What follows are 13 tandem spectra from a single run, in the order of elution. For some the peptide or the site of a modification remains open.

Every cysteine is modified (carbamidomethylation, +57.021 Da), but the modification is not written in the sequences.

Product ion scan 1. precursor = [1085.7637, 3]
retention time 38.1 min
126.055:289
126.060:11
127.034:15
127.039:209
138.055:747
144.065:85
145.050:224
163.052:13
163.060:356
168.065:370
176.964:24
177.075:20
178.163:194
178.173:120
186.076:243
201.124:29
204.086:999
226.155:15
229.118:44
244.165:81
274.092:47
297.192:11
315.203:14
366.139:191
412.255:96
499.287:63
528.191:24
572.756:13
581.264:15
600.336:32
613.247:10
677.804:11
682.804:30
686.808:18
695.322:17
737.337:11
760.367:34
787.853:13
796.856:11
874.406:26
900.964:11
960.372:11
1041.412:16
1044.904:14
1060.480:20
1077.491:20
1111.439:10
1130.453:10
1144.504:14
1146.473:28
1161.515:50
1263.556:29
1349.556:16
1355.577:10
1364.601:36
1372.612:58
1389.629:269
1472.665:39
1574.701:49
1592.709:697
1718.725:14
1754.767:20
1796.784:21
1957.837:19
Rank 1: VETGEN[Glycan:HexNAc2Hex9]CTSPAPK via the M+1 peak 0.90
Theoretical neutral mass: 3253.2584 Da
Ion assignments: 244.165 y2+ | 315.203 y3+ | 412.255 y4+ | 499.287 y5+ | 600.336 y6+ | 760.367 y7+ | 874.406 y8+ | 1060.480 y10+ | 1161.515 y11+ | 581.264 y11++ | 229.118 b2+ | 1146.473 b11+ | 226.155 y2-H2O+ | 297.192 y3-H2O+ | 1144.504 y11-NH3+ | 572.756 y11-NH3++ | 613.247 b6-NH3+ | 960.372 b9-H2O+ | 201.124 a2+ | 138.055 HexNAc fragment | 144.065 HexNAc fragment | 168.065 HexNAc-2H2O | 186.076 HexNAc-H2O | 204.086 HexNAc | 366.139 HexHexNAc | 528.191 Hex2HexNAc | 695.322 Y0++ | 796.856 Y1++ | 1389.629 Y0+ | 1592.709 Y1+ | 1957.837 Y3+

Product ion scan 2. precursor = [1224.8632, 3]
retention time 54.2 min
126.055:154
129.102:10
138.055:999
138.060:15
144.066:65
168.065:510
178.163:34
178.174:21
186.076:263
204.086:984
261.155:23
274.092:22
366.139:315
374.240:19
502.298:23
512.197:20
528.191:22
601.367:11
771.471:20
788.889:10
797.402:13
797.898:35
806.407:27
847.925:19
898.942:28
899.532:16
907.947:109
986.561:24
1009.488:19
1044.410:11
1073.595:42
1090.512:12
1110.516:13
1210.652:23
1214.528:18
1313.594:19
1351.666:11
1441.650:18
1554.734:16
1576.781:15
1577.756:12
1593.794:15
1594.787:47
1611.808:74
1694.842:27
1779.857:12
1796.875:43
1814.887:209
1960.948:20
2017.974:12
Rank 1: EASNHSSGAGLVQINK with an N-glycan of about 2061 Da, composition not settled 0.90
Ion assignments: 261.155 y2+ | 374.240 y3+ | 502.298 y4+ | 601.367 y5+ | 771.471 y7+ | 899.532 y9+ | 986.561 y10+ | 1073.595 y11+ | 1210.652 y12+ | 1110.516 b12+ | 1351.666 b14+ | 129.102 y1-H2O+ | 138.055 HexNAc fragment | 144.066 HexNAc fragment | 168.065 HexNAc-2H2O | 186.076 HexNAc-H2O | 204.086 HexNAc | 366.139 HexHexNAc | 512.197 HexHexNAcFuc | 528.191 Hex2HexNAc | 806.407 Y0++ | 907.947 Y1++ | 1009.488 Y2++ | 1090.512 Y3++ | 1611.808 Y0+ | 1814.887 Y1+ | 1960.948 Y1+Fuc+ | 2017.974 Y2+

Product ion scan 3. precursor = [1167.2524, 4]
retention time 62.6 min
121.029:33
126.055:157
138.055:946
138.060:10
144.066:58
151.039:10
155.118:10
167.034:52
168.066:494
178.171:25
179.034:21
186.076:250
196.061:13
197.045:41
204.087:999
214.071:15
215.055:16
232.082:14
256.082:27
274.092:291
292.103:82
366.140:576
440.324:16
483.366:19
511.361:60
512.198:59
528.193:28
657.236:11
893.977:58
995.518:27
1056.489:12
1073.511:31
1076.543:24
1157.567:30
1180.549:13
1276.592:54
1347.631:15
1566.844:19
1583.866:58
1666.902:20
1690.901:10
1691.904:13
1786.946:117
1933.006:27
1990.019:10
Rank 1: not identified

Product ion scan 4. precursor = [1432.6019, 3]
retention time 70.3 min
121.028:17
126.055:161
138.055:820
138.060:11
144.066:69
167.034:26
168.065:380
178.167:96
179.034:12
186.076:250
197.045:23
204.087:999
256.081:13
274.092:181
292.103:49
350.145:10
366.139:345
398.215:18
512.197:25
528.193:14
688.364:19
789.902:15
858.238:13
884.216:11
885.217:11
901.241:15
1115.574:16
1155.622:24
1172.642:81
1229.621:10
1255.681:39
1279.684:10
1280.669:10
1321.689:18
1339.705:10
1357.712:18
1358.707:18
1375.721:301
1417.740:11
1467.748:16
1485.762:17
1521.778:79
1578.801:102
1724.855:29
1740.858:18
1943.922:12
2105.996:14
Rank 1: no peptide assigned

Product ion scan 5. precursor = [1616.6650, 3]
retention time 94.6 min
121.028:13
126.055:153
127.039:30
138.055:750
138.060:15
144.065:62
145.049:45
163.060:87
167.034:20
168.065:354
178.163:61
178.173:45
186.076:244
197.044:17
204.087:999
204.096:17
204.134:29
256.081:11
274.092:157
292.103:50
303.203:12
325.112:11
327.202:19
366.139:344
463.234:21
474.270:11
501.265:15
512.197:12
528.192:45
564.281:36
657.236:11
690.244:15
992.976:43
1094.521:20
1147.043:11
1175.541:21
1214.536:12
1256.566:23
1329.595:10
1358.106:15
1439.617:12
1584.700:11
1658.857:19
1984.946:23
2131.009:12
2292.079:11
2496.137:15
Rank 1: unknown

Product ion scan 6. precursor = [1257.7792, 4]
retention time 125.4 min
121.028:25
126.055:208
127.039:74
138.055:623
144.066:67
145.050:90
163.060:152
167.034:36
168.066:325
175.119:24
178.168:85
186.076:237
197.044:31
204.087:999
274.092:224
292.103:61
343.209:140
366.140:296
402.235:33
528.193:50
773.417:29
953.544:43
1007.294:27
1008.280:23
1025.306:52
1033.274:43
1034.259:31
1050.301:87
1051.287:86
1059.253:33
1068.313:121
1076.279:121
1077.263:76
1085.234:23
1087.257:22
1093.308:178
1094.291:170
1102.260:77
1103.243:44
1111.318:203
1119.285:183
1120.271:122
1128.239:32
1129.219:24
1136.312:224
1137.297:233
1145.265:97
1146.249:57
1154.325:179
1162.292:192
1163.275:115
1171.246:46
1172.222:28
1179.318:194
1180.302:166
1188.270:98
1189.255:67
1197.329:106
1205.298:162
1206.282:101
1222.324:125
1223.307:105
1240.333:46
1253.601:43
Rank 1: no peptide assigned

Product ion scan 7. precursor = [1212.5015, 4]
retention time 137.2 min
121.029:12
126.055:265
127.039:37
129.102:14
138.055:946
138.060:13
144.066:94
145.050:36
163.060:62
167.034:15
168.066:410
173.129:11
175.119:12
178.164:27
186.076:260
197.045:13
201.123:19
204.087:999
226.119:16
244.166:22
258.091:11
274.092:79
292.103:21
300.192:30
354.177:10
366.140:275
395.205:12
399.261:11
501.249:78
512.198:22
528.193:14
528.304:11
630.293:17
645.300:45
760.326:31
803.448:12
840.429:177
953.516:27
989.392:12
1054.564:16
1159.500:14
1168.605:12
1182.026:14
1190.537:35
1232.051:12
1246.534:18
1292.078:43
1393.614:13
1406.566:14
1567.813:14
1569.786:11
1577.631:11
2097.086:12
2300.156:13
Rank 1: FKLDWLGN[Glycan:HexNAc6Hex5Fuc1NeuAc1]CSGLNDDSYGYR via the M+1 peak 0.90
Theoretical neutral mass: 4844.9527 Da
Ion assignments: 175.119 y1+ | 395.205 y3+ | 645.300 y5+ | 760.326 y6+ | 989.392 y8+ | 1159.500 y10+ | 1246.534 y11+ | 1406.566 y12+ | 1577.631 y14+ | 803.448 b6+ | 138.055 HexNAc fragment | 144.066 HexNAc fragment | 168.066 HexNAc-2H2O | 186.076 HexNAc-H2O | 204.087 HexNAc | 274.092 NeuAc-H2O | 292.103 NeuAc | 366.140 HexHexNAc | 512.198 HexHexNAcFuc | 528.193 Hex2HexNAc | 1190.537 Y0++ | 1292.078 Y1++ | 1393.614 Y2++

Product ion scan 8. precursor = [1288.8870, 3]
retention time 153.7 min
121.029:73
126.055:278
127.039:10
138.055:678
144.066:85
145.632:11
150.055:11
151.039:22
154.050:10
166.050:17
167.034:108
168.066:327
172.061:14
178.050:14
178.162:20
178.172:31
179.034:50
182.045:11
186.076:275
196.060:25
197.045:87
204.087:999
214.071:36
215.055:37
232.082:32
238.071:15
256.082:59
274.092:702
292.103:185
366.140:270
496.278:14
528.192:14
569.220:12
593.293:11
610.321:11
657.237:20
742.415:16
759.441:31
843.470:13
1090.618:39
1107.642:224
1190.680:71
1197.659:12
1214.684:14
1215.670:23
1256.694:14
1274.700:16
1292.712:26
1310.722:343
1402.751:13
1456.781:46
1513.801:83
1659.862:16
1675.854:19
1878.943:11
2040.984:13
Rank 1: VLTLAN[Glycan:HexNAc6Hex5Fuc1NeuAc2]FTTK 0.90
Theoretical neutral mass: 3863.6227 Da
Ion assignments: 496.278 y4+ | 610.321 y5+ | 759.441 b7+ | 593.293 y5-NH3+ | 742.415 b7-NH3+ | 843.470 b8-NH3+ | 138.055 HexNAc fragment | 144.066 HexNAc fragment | 168.066 HexNAc-2H2O | 186.076 HexNAc-H2O | 204.087 HexNAc | 274.092 NeuAc-H2O | 292.103 NeuAc | 366.140 HexHexNAc | 528.192 Hex2HexNAc | 657.237 HexHexNAcNeuAc | 1107.642 Y0+ | 1310.722 Y1+ | 1456.781 Y1+Fuc+ | 1513.801 Y2+ | 1659.862 Y2+Fuc+ | 1675.854 Y3+

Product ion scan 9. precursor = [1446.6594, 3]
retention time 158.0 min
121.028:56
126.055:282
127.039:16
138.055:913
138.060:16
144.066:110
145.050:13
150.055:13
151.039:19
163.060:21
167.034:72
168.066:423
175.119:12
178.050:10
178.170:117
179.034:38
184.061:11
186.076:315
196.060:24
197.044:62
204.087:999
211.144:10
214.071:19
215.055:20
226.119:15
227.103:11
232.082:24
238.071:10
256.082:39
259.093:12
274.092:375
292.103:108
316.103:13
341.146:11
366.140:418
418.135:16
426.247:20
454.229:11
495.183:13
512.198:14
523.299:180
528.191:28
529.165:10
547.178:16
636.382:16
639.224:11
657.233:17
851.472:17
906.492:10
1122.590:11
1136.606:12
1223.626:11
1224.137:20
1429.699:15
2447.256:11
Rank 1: no confident match

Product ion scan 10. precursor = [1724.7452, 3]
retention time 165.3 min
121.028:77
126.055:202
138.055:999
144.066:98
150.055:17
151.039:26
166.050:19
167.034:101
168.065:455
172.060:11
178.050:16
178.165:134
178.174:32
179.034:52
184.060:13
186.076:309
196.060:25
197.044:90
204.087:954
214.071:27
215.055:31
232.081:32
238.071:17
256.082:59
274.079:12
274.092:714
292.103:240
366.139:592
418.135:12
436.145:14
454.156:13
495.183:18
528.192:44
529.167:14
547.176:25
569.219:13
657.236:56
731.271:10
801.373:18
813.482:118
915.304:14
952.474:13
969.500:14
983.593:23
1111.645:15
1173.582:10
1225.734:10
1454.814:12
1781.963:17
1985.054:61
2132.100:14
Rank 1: NNVTEIQGIPGAASGLIK with an N-glycan of about 3389 Da, composition not settled, taking the precursor as the M+1 isotope peak 0.90
Ion assignments: 813.482 y9+ | 983.593 y11+ | 1111.645 y12+ | 1454.814 y15+ | 969.500 b9+ | 952.474 b9-NH3+ | 138.055 HexNAc fragment | 144.066 HexNAc fragment | 168.065 HexNAc-2H2O | 186.076 HexNAc-H2O | 204.087 HexNAc | 274.092 NeuAc-H2O | 292.103 NeuAc | 366.139 HexHexNAc | 528.192 Hex2HexNAc | 657.236 HexHexNAcNeuAc | 1781.963 Y0+ | 1985.054 Y1+

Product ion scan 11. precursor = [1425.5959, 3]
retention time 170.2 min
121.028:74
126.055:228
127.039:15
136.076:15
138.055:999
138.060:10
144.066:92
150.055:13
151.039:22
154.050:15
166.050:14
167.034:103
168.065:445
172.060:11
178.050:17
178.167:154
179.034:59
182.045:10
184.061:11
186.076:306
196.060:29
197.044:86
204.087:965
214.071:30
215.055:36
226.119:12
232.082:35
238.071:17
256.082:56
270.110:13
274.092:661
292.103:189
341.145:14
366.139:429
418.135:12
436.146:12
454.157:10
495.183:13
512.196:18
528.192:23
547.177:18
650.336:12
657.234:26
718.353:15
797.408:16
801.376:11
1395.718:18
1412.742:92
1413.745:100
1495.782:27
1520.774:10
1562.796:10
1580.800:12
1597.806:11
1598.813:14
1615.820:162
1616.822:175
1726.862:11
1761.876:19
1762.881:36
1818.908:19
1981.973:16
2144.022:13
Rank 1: unidentified

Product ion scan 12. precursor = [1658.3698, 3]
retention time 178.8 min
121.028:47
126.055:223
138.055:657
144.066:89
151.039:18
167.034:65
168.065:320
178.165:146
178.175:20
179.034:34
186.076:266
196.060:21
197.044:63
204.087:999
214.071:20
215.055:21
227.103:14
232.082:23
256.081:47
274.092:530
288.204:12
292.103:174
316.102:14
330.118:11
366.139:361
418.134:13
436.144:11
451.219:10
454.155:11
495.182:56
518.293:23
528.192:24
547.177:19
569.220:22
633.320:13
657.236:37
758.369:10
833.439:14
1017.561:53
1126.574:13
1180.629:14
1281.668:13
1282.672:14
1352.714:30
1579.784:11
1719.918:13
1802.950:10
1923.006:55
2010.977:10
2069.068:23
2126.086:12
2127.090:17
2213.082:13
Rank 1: unknown

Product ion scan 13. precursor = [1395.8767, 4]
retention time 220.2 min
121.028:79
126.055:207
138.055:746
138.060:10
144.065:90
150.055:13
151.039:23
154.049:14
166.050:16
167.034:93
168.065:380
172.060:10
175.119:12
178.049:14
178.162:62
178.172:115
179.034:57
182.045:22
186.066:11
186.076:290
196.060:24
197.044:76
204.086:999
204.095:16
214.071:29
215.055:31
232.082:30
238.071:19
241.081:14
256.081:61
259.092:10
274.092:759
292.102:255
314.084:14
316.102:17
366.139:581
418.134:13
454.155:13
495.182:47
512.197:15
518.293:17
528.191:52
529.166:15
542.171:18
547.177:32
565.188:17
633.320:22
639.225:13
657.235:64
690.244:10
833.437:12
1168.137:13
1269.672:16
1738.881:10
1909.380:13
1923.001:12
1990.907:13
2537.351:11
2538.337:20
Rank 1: unknown

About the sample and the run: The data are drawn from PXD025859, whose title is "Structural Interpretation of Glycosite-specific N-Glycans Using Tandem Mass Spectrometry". Sample conditions: organism: Mus musculus; material: brain; treatment: untreated; extract: C18 desalting, MAX then HILIC glycopeptide enrichment. Digestion protease: trypsin. Precursors were fragmented using HCD; instrument: Orbitrap Fusion Lumos.